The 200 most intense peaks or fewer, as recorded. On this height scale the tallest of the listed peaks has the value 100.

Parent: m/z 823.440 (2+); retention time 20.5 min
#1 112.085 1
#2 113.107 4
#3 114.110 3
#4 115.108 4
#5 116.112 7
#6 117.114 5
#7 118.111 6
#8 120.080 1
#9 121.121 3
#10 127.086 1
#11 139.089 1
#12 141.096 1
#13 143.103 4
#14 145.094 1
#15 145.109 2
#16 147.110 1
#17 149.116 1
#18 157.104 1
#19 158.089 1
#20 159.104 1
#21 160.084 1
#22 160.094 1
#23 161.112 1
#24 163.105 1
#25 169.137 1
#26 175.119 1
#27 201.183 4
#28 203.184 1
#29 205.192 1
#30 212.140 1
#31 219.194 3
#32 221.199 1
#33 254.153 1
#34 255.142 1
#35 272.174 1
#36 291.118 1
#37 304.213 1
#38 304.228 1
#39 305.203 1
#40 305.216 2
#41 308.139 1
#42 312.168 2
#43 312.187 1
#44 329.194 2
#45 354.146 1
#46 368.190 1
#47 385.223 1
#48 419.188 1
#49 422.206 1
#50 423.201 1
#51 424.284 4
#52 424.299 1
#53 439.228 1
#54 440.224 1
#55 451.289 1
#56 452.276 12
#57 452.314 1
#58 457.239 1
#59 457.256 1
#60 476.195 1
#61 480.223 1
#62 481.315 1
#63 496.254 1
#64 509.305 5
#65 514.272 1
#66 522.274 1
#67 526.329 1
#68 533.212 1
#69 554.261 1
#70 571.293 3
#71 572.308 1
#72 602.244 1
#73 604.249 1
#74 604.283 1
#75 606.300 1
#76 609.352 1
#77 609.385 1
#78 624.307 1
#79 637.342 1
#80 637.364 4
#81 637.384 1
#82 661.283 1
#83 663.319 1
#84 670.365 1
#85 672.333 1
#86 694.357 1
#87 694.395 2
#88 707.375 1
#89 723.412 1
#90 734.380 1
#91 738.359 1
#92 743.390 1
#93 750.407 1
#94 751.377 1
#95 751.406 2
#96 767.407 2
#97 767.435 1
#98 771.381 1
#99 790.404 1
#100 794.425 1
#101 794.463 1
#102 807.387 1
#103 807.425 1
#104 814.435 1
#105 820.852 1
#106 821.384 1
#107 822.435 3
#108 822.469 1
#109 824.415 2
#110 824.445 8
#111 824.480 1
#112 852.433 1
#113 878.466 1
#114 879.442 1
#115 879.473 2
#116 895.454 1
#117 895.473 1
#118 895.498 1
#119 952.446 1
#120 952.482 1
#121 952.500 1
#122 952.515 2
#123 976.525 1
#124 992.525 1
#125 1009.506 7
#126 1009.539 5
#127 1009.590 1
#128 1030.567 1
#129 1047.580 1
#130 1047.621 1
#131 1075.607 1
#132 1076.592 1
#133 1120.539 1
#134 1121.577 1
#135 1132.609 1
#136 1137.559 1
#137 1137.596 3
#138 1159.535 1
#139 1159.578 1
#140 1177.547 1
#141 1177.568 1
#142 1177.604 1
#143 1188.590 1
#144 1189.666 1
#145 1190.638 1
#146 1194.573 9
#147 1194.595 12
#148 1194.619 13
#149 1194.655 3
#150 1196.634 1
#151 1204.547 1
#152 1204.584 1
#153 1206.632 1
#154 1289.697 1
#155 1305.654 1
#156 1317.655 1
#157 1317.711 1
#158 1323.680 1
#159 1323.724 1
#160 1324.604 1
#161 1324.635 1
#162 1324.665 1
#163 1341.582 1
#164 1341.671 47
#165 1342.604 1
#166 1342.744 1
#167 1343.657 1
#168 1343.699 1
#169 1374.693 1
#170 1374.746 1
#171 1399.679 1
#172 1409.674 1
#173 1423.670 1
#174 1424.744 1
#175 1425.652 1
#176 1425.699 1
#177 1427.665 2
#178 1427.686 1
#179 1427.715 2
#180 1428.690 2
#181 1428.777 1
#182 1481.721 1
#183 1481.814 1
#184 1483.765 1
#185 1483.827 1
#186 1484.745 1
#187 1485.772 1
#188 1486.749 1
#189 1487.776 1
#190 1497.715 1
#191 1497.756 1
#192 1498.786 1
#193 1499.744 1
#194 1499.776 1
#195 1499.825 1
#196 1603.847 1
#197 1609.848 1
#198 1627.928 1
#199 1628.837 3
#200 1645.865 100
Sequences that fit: {"(+304.21)-FGQGGAGPVGGQGPR": "confident"}
Modified residues: an iTRAQ 8-plex tag on the N-terminus | Monoisotopic mass: 1644.8639 Da | Intensity explained: 51% | Bonds covered: 13 of 14 | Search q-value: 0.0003 | Protein match: Splicing factor, proline- and glutamine-rich (Sfpq, Q8VIJ6) | Protein's organism: Mus musculus | Observed mass: 1644.865 Da | Order not shown by the fragments: A6-G7
Matched peaks: parent+ at 1645.865, y14+ at 1194.595, b1+ at 452.276, y12+ at 1009.506, reporter ion at 116.112, reporter ion at 118.111, reporter ion at 117.114, b2+ at 509.305, reporter ion at 115.108, a1+ at 424.284, reporter ion at 113.107, b3+ at 637.364, reporter ion at 114.110, y6+ at 571.293, reporter ion at 121.121, y8+ at 767.407, b7+ at 879.473, y3+ at 329.194, y3-NH3+ at 312.168, b5+ at 751.406, b4+ at 694.395, y13+ at 1137.559, y5+ at 514.272, y11+ at 952.500, y10+ at 895.473, b10+ at 1132.609, parent-H2O++ at 814.435, y2-NH3+ at 255.142, y9-NH3+ at 807.425, PVGGQG internal at 496.254, y6-NH3+ at 554.261, b13+ at 1374.693, y2+ at 272.174, y14-NH3+ at 1177.568, y4-NH3+ at 440.224, y1+ at 175.119, PVGGQ internal at 439.228, y13-NH3+ at 1120.539, b12+ at 1317.711, imm(R-NH3) at 112.085, a12+ at 1289.697, a5+ at 723.412, b5-NH3+ at 734.380, a2+ at 481.315, y7+ at 670.365, y4+ at 457.256, b8+ at 976.525

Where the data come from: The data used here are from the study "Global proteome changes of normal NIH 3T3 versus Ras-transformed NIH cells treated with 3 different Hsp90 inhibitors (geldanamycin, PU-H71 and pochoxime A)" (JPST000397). Material from Mus musculus was analysed. Sample details: material: cultured fibroblast cells; time: 24 h treatment; medium: DMEM with 10% fetal bovine serum; mixed in run: normal NIH-3T3 and Ras-transformed NIH-3T3 cells treated with vehicle (DMSO), geldanamycin, PU-H71 or pochoxime A. Proteolysis was carried out with trypsin. The instrument in this experiment was TripleTOF 5600.